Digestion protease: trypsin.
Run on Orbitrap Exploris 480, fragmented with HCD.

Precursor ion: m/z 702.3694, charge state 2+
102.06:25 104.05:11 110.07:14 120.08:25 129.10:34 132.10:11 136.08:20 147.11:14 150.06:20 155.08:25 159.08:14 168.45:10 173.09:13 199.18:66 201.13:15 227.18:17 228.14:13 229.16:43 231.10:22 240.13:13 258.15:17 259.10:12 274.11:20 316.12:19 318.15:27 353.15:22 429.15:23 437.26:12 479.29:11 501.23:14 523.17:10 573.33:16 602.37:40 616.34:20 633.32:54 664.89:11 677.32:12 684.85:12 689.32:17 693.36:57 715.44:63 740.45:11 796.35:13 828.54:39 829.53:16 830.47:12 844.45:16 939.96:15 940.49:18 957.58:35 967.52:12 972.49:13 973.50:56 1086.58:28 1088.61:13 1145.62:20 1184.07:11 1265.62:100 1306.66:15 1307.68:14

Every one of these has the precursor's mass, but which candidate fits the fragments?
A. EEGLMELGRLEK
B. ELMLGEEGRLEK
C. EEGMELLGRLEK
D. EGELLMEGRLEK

C, that is, EEGMELLGRLEK.

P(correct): 0.99
Peak labels: 102.06 [a1], 104.05 [immonium M], 129.10 [y1-H2O], 147.11 [y1], 231.10 [a2], 258.15 [y2-H2O], 259.10 [b2], 316.12 [b3], 429.15 [b4-H2O], 479.29 [y8++], 573.33 [y10++], 602.37 [y5], 693.36 [prec-H2O++], 715.44 [y6], 828.54 [y7], 957.58 [y8], 1088.61 [y9], 1145.62 [y10]